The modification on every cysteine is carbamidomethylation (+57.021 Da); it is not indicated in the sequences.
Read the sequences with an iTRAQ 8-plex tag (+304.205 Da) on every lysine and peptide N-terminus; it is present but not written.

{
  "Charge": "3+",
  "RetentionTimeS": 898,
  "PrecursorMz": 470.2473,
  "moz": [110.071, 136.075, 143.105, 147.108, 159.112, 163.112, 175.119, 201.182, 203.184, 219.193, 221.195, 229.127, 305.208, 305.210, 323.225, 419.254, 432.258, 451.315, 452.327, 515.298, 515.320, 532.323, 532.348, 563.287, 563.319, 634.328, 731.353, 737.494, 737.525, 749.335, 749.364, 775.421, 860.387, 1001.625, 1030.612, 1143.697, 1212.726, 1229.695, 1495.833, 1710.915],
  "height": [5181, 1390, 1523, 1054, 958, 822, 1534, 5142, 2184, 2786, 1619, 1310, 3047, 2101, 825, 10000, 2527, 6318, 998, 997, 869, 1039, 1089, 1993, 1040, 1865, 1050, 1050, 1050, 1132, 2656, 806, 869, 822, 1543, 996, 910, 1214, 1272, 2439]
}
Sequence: NLQDAMSVAR
Est. probability: 99%
Molecular formula: C51[13C]7H101N18[15N]O19S; Explained intensity: 37%; Bond coverage: 7 of 9; Measured neutral mass: 1407.720 Da; Order not fixed by the main ion series: S7-A9
Peaks accounted for: 175.119 is y1 | 229.127 is y2-NH3 | 305.210 is cleaved tag | 419.254 is b1 | 432.258 is y4 | 515.320 is b2-NH3 | 532.348 is b2 | 563.287 is y5 | 634.328 is y6 | 731.353 is y7-H2O | 749.364 is y7 | 775.421 is b4 | 860.387 is y8-NH3

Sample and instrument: Sample: Arachis hypogaea. The sample: run type: fraction series; material: shell; extract: high-pH reversed-phase peptide fraction; itraq channels: mixed treatment conditions. Protein digestion was performed with trypsin. Instrument = TripleTOF 5600.